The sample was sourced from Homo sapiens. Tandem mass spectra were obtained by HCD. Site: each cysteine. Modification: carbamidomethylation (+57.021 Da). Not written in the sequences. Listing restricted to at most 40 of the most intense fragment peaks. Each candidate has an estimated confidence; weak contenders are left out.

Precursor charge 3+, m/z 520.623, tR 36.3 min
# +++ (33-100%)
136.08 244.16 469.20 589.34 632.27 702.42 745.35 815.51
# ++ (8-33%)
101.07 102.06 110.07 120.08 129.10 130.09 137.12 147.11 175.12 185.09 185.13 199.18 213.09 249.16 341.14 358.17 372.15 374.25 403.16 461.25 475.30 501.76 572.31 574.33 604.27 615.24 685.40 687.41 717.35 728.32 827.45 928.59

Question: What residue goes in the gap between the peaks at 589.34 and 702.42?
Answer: The gap equals 113.08 and corresponds to leucine or isoleucine (L/I), which has a residue mass of 113.08.

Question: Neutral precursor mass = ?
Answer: The expression (m/z − 1.00728) × 3 evaluates to 1558.847 Da.

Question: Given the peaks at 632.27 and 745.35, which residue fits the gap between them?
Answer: gap=113.08; residue=leucine or isoleucine (L/I); residue mass=113.08

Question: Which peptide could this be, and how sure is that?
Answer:
1) PDQQYLILNTARK: high

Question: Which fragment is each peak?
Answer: Q immonium (101.07) | y1-H2O (129.10) | y1-NH3 (130.09) | Y immonium (136.08) | y1 (147.11) | a2 (185.09) | b2 (213.09) | b3 (341.14) | internal DQQ (372.15) | y3 (374.25) | b4 (469.20) | y4 (475.30) | y5-NH3 (572.31) | y5 (589.34) | a5 (604.27) | b5-NH3 (615.24) | b5 (632.27) | y6-NH3 (685.40) | y6 (702.42) | a6 (717.35) | b6-NH3 (728.32) | b6 (745.35) | y7 (815.51) | y8 (928.59)

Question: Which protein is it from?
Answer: Vacuolar protein sorting-associated protein 35 (VPS35, Q96QK1), residues 503 to 515.

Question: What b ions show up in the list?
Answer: b2, b3, b4, b5 and b6.

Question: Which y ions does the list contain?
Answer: y1, y3, y4, y5, y6, y7 and y8.

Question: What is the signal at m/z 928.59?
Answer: The ion at m/z 928.59 is y8, corresponding to the last 8 residues (LILNTARK), charge 1+.